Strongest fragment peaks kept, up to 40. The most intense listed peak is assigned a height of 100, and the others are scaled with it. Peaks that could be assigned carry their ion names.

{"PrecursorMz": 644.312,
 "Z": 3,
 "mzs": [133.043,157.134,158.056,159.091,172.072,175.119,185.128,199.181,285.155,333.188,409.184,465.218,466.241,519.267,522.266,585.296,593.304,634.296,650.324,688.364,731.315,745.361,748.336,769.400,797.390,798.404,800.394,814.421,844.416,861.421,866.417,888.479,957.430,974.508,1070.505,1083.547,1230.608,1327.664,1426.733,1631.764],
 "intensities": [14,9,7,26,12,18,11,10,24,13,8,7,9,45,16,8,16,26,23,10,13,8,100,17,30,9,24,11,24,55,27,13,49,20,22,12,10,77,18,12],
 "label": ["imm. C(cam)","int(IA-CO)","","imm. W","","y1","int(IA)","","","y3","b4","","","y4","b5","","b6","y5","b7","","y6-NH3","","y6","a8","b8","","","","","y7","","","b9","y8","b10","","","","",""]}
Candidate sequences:
1) AAEHIAGFC[Carbamidomethyl]LLNDWSAR (99%)
Modified residues: carbamidomethylation on C9; Formula: C85H127N25O25S; Cleavages seen: 12 of 16; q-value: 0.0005; Observed mass: 1929.914 Da

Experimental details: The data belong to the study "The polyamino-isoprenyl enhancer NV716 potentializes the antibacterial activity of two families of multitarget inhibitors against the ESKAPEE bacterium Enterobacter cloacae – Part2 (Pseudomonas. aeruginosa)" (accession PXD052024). Sample: Pseudomonas aeruginosa BWHPSA046. Experimental condition: strain: PAO1; material: total cell lysate; extract: streptavidin enrichment of desthiobiotin-clicked proteins. Digested with trypsin. MS instrument: Q Exactive Plus. Processing: isotope clusters collapsed and converted to charge 1; other peaks left as measured.